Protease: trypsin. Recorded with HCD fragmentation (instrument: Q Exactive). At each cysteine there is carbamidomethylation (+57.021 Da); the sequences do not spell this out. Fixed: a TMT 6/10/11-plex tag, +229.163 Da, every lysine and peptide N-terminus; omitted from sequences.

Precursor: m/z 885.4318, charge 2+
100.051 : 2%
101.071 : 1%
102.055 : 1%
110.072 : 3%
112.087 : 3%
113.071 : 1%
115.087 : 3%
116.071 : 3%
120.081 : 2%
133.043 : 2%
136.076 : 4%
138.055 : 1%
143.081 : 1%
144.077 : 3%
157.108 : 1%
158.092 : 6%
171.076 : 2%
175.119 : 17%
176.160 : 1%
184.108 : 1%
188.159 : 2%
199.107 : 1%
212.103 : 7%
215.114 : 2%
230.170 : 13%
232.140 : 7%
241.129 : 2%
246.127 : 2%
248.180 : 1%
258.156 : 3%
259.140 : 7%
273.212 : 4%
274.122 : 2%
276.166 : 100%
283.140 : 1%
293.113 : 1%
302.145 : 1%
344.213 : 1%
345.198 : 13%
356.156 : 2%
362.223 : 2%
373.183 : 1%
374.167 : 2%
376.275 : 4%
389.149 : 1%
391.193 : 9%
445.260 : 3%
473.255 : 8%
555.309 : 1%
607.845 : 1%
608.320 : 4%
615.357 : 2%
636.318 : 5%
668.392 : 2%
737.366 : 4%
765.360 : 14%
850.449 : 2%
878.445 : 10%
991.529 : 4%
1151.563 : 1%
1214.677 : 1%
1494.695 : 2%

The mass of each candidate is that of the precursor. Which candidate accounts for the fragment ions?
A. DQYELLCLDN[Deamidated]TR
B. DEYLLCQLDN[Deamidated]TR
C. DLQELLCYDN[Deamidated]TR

DQYELLCLDN[Deamidated]TR, listed as A.

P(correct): 99%
Annotation: 101.07: Q immonium, 102.06: E immonium, 112.09: R-NH3 immonium, 133.04: C(cam) immonium, 136.08: Y immonium, 157.11: y1-H2O, 158.09: y1-NH3, 175.12: y1, 230.17: intact tag, 246.13: int(LC-CO), 258.16: y2-H2O, 259.14: y2-NH3, 274.12: int(LC), 276.17: y2, 293.11: int(YE), 345.20: b1, 373.18: y3-H2O, 374.17: y3-NH3, 389.15: int(CLD), 391.19: y3, 445.26: a2, 473.26: b2, 608.32: a3, 636.32: b3, 737.37: a4, 765.36: b4, 850.45: a5, 878.45: b5, 991.53: b6, 1151.56: b7, 1494.70: b10